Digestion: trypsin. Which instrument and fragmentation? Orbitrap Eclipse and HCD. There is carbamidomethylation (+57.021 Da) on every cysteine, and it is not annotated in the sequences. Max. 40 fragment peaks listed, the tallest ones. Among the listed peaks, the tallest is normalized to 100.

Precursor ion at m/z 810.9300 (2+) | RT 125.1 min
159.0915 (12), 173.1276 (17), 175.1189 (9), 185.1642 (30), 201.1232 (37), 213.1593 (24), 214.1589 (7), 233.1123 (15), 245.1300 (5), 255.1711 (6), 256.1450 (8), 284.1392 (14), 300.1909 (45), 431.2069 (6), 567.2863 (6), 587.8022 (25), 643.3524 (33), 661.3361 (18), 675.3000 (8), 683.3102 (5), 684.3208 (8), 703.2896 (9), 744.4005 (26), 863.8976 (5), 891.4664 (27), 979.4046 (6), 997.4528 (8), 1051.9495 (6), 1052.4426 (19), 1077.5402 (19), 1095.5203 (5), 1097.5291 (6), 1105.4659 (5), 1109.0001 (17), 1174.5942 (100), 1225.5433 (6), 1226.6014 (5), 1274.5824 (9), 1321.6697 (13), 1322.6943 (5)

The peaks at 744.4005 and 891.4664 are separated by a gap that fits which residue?
The residue mass of phenylalanine (F) is 147.0684, which matches the gap of 147.0659.

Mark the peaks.
175.1189: y1 +R, 643.3524: y7, 744.4005: y8 +T, 891.4664: y9 +F, 1077.5402: y10 +W, 1174.5942: y11 +P, 587.8022: y11^2+, 1321.6697: y12 +F, 661.3361: y12^2+, 201.1232: b2 +SL, 300.1909: b3 +V, 173.1276: a2, 185.1642: internal-LV-CO, 213.1593: internal-LV, 245.1300: internal-FP, 256.1450: internal-PW-CO, 284.1392: internal-PW, 431.2069: internal-FPW, 159.0915: immonium W

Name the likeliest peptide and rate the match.
SLVFPWFTPGGSGLR (confidence 99%)

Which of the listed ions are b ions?
b2 and b3.

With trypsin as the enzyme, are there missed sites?
Missed sites: 0.